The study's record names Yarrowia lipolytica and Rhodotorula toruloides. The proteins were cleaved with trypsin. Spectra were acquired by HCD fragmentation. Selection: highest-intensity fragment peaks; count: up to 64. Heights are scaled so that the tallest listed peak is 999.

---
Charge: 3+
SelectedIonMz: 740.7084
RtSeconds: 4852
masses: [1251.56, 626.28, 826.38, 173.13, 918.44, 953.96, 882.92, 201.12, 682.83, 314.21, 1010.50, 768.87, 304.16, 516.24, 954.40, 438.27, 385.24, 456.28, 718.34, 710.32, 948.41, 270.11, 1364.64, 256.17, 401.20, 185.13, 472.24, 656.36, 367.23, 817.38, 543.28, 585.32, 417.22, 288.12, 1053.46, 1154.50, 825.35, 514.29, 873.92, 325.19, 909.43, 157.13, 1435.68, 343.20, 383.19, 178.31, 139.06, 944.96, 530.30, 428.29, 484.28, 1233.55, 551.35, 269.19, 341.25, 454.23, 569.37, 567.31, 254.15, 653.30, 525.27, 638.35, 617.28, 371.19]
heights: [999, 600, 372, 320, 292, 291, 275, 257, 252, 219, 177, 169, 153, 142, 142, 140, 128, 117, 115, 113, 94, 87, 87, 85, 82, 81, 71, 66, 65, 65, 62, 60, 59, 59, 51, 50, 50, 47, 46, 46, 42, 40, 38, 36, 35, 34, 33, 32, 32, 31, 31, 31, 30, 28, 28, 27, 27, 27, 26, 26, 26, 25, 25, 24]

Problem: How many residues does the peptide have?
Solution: 21 residues in total.

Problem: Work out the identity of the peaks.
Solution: 157.13 internal-LA-CO, 173.13 a2, 185.13 internal-LA, 201.12 b2, 256.17 internal-LAA, 270.11 internal-DTA-H2O, 288.12 internal-DTA, 304.16 y2, 314.21 b3, 367.23 b4-H2O, 371.19 internal-AALD, 385.24 b4, 401.20 internal-ALDT, 428.29 a5, 438.27 b5-H2O, 456.28 b5, 516.24 y4, 551.35 b6-H2O, 569.37 b6, 617.28 y11-H2O++, 626.28 y11++, 653.30 y5, 682.83 y12++, 710.32 y6, 718.34 y13++, 768.87 y14++, 817.38 y15-H2O++, 825.35 y7, 826.38 y15++, 873.92 y16-H2O++, 882.92 y16++, 909.43 y17-H2O++, 918.44 y17++, 944.96 y18-H2O++, 953.96 y18++, 1010.50 y19++, 1053.46 y9, 1154.50 y10, 1233.55 y11-H2O, 1251.56 y11, 1364.64 y12, 1435.68 y13

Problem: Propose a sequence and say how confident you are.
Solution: SILAALDTALPTVEDGHPDER
Confidence in the match: 0.99